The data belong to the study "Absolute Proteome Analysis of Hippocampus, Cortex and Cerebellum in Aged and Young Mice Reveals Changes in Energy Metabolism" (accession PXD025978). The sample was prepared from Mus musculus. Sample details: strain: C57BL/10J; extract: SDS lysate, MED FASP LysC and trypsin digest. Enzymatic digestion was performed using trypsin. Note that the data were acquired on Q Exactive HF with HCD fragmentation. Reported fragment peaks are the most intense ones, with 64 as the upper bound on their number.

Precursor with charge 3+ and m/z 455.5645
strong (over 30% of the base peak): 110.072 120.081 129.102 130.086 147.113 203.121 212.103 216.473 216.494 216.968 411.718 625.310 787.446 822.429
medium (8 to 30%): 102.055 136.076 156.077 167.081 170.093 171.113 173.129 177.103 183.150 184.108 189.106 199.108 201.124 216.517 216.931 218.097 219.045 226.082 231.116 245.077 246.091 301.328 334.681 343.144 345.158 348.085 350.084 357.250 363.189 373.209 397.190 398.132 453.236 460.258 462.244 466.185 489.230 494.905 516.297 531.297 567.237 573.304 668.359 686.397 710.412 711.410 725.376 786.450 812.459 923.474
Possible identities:
1. PNMVTPGHACPIK | 99%
Molecular formula: C59H97N17O16S2; Precursor error: -1.7 ppm; Bonds covered: 10 of 12; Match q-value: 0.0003; Protein: Fructose-bisphosphate aldolase C (Aldoc, P05063); Protein positions: 231-243; Taxon: Mus musculus; Observed mass: 1363.672 Da; Order not shown by the fragments: P1-N2, P11-I12
Peaks accounted for:
y1	147.11
y3	357.25
y4	460.26
y5	531.30
y6	668.36
y6^2	334.68
y7	725.38
y7^2	363.19
y8	822.43
y8^2	411.72
y9	923.47
y9^2	462.24
b2	212.10
b3	343.14
y1-H2O	129.10
y1-NH3	130.09
y9-H2O^2	453.24
y12-H2O^2	625.31
a2	184.11
TP-CO internal	171.11
VT-CO internal	173.13
TP internal	199.11
VT internal	201.12
MV-CO internal	203.12
NM-CO internal	218.10
MV internal	231.12
NM internal	246.09
NMV internal	345.16
PGHAC internal	466.19
imm. H	110.07